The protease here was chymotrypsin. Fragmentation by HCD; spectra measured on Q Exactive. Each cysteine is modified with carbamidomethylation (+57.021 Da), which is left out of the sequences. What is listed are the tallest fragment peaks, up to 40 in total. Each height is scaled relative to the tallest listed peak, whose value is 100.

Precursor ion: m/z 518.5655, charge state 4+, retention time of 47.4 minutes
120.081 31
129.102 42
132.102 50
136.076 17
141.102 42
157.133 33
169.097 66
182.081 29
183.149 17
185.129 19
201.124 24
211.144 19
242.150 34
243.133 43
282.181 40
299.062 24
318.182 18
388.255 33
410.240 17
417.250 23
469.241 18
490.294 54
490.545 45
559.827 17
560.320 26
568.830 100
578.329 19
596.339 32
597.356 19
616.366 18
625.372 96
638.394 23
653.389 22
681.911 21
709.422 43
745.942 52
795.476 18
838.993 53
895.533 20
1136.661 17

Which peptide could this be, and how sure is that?
IPALSVGAIIGKQGQHIKQL (confident)

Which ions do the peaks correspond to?
568.830 y10++ | 625.372 y11++ | 169.097 int. PA | 490.294 y19++++ | 838.993 y16++ | 745.942 y14++ | 132.102 y1+ | 490.545 y19++++ isotope | 243.133 y2-NH3+ | 709.422 b8+ | 141.102 int. PA-CO | 282.181 b3+ | 242.150 y2-H2O+ | 388.255 y3+ | 157.133 int. AL-CO | 560.320 y10-NH3++ | 201.124 int. LS | 417.250 y11+++ | 681.911 y12++ | 895.533 y17++ | 185.129 int. AL | 211.144 b2+ | 597.356 y17+++ | 795.476 y15++ | 183.149 a2+ | 1136.661 y10+